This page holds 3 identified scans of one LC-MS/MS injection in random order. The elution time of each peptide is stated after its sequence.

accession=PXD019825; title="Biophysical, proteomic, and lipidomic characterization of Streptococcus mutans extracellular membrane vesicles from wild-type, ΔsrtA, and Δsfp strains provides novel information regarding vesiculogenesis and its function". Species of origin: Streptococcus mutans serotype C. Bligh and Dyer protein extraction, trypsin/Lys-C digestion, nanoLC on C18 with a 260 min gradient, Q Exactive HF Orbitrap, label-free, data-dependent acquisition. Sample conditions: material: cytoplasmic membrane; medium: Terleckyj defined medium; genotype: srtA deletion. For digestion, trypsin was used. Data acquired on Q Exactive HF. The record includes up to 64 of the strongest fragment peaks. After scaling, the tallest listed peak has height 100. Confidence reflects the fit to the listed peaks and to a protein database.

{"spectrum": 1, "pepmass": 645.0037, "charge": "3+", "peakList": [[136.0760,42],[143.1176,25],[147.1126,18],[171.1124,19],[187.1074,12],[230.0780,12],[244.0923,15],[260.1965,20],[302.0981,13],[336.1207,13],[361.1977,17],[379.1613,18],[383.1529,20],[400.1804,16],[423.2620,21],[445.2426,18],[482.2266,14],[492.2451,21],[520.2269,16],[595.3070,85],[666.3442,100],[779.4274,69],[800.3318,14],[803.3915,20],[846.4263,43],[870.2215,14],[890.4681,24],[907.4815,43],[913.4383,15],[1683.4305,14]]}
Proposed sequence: AVDNVDADLLQIAGDYLK [very high, 99%]
Assignments:
147.1126,y1
260.1965,y2
423.2620,y3
595.3070,y5
666.3442,y6
779.4274,y7
907.4815,y8
171.1124,b2
400.1804,b4
890.4681,y8-NH3
445.2426,y8-H2O 2+
383.1529,b4-NH3
482.2266,b5-NH3
143.1176,a2
230.0780,internal DN
244.0923,internal AGD
302.0981,internal DAD
336.1207,internal GDY
136.0760,immonium Y
RT: 130.1 min

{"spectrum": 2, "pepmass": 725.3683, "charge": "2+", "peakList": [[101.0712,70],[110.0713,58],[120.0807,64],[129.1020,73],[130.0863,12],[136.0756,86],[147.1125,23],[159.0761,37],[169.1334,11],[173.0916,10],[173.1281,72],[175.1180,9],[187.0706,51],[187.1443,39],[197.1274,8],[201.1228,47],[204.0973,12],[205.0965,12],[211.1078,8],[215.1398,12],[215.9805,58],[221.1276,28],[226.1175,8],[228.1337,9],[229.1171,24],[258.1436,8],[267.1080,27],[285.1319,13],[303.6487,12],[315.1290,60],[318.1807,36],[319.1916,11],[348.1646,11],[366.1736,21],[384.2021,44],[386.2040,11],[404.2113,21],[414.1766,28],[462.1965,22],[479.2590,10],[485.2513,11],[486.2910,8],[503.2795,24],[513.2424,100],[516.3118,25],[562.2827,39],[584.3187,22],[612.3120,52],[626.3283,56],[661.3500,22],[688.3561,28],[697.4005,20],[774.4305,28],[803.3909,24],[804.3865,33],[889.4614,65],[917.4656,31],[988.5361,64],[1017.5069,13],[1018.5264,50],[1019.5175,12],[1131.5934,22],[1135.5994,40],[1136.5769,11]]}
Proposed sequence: N(deam)AQFVDLVNETAK [very high, 98%]
Assignments:
147.1125,y1
562.2827,y5
661.3500,y6
774.4305,y7
889.4614,y8
988.5361,y9
1135.5994,y10
187.0706,b2
315.1290,b3
462.1965,b4
129.1020,y1-H2O
130.0863,y1-NH3
201.1228,y2-NH3
159.0761,a2
101.0712,immonium Q
120.0807,immonium F
RT: 78.5 min

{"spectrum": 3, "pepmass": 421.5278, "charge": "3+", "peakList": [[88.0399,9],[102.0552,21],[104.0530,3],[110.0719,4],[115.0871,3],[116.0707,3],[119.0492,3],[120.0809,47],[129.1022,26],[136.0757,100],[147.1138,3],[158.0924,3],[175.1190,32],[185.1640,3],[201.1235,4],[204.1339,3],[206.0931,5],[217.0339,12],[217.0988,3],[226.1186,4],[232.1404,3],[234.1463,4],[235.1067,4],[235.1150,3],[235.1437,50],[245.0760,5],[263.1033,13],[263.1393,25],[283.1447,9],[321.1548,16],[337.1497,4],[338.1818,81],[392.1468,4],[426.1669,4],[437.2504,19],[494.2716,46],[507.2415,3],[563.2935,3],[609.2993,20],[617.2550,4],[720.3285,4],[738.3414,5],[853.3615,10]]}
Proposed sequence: VYFDEN(deam)GVYR [very high, 99%]
Assignments:
175.1190,y1
338.1818,y2
437.2504,y3
494.2716,y4
609.2993,y5
738.3414,y6
853.3615,y7
263.1393,b2
158.0924,y1-NH3
321.1548,y2-NH3
720.3285,y6-H2O
235.1437,a2
235.1067,internal FD-CO
245.0760,internal DE
263.1033,internal FD
392.1468,internal FDE
426.1669,internal YFD
88.0399,immonium D
102.0552,immonium E
120.0809,immonium F
136.0757,immonium Y
RT: 55.1 min